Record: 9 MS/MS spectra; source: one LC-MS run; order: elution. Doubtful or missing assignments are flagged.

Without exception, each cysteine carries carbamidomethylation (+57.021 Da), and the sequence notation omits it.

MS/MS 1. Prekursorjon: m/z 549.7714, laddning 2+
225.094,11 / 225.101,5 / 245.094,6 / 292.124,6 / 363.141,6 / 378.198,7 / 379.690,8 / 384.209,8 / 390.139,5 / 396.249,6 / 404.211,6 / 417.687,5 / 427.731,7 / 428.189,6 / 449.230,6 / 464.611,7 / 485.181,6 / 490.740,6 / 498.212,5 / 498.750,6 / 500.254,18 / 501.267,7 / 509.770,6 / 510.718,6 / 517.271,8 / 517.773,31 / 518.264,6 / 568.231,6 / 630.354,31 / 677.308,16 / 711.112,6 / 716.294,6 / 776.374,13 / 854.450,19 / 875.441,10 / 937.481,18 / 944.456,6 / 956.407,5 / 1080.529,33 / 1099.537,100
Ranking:
1. PM(+15.99)SHAALEAR (confidence 90%)
Elemental formula: C45H75N15O15S | Bond coverage: 3 of 9 | Organism: Caulobacter vibrioides
Marked peaks: 630.354 (y6) | 384.209 (y7(2+)) | 854.450 (y8) | 427.731 (y8(2+)) | 245.094 (b2) | 937.481 (y9-CH4SO) | 517.773 (prec-CH4SO(2+))

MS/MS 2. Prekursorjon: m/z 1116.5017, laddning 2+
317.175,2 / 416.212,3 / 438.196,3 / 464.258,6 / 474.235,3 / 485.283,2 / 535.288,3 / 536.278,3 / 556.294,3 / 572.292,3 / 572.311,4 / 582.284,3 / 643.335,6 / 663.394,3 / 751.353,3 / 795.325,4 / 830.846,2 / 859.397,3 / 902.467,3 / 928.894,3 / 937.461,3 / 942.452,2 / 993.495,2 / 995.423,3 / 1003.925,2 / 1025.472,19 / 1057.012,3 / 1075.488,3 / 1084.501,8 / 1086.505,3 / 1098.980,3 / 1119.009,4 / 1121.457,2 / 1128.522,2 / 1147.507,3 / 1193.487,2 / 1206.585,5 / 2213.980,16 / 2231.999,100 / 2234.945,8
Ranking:
1. QVSSAVASM(+15.99)DSM(+15.99)TQQNASMVK (confidence 60%)
2. something unlisted (confidence 40%)
Marked peaks: 464.258 (y4) | 535.288 (y5) | 795.325 (y14(2+)) | 830.846 (y15(2+)) | 572.311 (b6) | 643.335 (b7) | 859.397 (b9-H2O) | 1084.501 (prec-CH4SO(2+))

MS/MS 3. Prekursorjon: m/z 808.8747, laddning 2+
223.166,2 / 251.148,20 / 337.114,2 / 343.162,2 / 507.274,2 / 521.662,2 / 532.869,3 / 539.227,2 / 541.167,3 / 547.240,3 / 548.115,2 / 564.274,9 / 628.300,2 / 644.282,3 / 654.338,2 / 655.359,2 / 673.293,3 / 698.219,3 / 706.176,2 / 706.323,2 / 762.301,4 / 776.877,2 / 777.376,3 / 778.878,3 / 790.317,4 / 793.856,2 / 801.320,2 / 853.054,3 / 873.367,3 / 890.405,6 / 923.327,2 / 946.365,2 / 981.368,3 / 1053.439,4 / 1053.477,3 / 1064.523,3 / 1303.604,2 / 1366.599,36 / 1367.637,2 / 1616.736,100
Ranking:
1. HLPTDYPDM(+15.99)GAVER (confidence 60%)
2. something unlisted (confidence 40%)
Marked peaks: 890.405 (y8) | 1053.477 (y9) | 1366.599 (y12) | 251.148 (b2) | 564.274 (b5) | 873.367 (y8-NH3) | 776.877 (prec-CH4SO(2+)) | 1616.736 (prec) | 777.376 (prec-CH4SO(2+) 13C)

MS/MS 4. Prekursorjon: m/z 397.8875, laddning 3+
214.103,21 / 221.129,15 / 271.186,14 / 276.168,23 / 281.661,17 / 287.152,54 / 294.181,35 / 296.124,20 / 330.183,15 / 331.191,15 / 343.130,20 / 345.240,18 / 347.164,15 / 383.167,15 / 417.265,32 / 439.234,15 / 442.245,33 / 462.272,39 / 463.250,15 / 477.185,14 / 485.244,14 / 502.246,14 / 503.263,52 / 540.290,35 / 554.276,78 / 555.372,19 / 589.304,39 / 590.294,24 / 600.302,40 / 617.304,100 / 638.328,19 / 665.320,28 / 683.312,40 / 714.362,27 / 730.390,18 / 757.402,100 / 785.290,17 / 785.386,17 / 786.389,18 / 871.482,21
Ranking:
1. LFRPSEPAFK (confidence 90%)
Elemental formula: C57H86N14O14 | Bond coverage: 3 of 9 | Organism: Caulobacter vibrioides
Marked peaks: 294.181 (y2) | 462.272 (y4) | 417.265 (b3) | 730.390 (b6) | 276.168 (y2-H2O) | 287.152 (y5-H2O(2+)) | 757.402 (y7-H2O)

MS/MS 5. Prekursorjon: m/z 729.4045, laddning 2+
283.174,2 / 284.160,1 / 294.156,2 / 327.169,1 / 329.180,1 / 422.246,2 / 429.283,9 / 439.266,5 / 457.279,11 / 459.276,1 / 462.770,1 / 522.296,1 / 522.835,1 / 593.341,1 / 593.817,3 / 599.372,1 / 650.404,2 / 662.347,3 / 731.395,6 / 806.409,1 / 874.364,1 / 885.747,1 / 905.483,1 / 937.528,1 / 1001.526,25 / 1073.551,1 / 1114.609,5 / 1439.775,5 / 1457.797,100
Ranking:
1. KGASLPEIASSLER (confidence 60%)
2. something unlisted (confidence 40%)
Marked peaks: 662.347 (y6) | 1001.526 (y9) | 1114.609 (y10) | 457.279 (b5) | 327.169 (b4-NH3) | 439.266 (b5-H2O) | 429.283 (a5) | 1457.797 (prec) | 329.180 (internal-GASL)

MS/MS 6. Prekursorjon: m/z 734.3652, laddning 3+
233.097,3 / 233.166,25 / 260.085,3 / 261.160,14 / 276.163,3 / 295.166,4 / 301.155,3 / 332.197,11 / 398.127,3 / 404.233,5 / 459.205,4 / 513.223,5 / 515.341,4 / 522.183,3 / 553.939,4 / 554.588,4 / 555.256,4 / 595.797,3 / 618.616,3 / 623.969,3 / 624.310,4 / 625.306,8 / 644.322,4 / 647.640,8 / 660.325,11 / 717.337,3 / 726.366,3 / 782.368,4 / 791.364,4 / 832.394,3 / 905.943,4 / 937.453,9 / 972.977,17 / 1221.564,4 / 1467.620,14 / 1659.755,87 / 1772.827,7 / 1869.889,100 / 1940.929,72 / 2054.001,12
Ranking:
1. FLAPIPEDERGDLMAAYHR (confidence 90%)
Elemental formula: C98H149N27O29S | Bond coverage: 6 of 18 | Organism: Caulobacter vibrioides
Marked peaks: 717.337 (y12(2+)) | 1659.755 (y14) | 1772.827 (y15) | 1869.889 (y16) | 623.969 (y16(3+)) | 1940.929 (y17) | 2054.001 (y18) | 261.160 (b2) | 332.197 (b3) | 233.166 (a2)

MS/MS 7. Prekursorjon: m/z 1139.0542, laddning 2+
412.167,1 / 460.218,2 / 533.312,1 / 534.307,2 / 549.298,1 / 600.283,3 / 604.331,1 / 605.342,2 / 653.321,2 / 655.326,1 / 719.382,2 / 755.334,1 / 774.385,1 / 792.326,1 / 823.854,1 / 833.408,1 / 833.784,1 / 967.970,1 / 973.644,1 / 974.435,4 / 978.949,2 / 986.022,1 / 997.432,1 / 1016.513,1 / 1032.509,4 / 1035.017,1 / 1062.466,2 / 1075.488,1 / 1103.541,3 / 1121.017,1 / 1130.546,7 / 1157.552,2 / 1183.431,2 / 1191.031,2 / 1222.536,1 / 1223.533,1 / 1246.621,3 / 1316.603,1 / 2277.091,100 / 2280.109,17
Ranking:
1. NPIQM(+15.99)ATMASIAAQNDAGSTLR (confidence 75%)
2. NPIQMATM(+15.99)ASIAAQNDAGSTLR (confidence 10%)
Same sequence; the site is what is uncertain.
Organism: Caulobacter vibrioides
Marked peaks (top candidate): 533.312 (y5) | 604.331 (y6) | 719.382 (y7) | 833.408 (y8) | 1032.509 (y10) | 1103.541 (y11) | 600.283 (b5) | 974.435 (b9) | 967.970 (y19-H2O(2+)) | 755.334 (b7-NH3) | 1157.552 (b11-NH3) | 1130.546 (prec-NH3(2+)) | 2277.091 (prec)

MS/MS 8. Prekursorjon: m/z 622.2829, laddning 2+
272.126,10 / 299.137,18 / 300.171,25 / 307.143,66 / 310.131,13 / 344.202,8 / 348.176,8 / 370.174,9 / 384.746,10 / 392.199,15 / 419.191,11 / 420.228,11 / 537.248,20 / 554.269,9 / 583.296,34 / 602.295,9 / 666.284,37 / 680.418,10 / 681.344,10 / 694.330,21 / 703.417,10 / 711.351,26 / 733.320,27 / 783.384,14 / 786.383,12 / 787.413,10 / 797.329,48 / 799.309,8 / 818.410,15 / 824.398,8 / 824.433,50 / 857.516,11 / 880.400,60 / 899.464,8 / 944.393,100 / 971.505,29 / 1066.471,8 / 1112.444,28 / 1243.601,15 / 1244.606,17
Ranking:
1. IWFMEM(+15.99)NTR (confidence 99%)
Elemental formula: C55H82N14O15S2 | Bond coverage: 4 of 8 | Organism: Caulobacter vibrioides
Marked peaks: 537.248 (y4) | 666.284 (y5) | 797.329 (y6) | 944.393 (y7) | 300.171 (b2) | 880.400 (y7-CH4SO) | 1066.471 (y8-CH4SO) | 1112.444 (y8-H2O)

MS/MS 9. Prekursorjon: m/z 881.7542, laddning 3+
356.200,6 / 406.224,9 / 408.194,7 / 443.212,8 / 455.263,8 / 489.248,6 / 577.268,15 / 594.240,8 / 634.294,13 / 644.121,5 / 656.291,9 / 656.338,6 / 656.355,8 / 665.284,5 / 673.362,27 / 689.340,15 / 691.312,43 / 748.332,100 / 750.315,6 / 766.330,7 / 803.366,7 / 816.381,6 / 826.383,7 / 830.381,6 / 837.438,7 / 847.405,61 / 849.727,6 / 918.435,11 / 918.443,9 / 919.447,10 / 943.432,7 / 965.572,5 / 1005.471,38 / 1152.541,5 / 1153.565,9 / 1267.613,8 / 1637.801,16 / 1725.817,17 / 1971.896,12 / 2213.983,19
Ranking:
1. LNGAVFAYSIDDPQFSAVGGGSNSNR (confidence 90%)
Elemental formula: C114H171N33O40 | Bond coverage: 11 of 25 | Organism: Caulobacter vibrioides
Marked peaks: 577.268 (y5) | 634.294 (y6) | 691.312 (y7) | 748.332 (y8) | 847.405 (y9) | 918.435 (y10) | 1005.471 (y11) | 1152.541 (y12) | 689.340 (y14(2+)) | 455.263 (b5) | 673.362 (b7) | 1725.817 (b16) | 830.381 (y9-NH3) | 656.338 (b7-NH3)

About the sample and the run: Species of origin: Caulobacter vibrioides NA1000. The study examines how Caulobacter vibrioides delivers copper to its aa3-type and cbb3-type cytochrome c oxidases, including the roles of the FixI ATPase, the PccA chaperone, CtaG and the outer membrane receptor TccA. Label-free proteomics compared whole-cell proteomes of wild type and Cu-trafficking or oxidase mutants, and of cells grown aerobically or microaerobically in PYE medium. Sample details: strain: NA1000; material: whole cells. The protease used was trypsin. These spectra were measured on timsTOF Pro.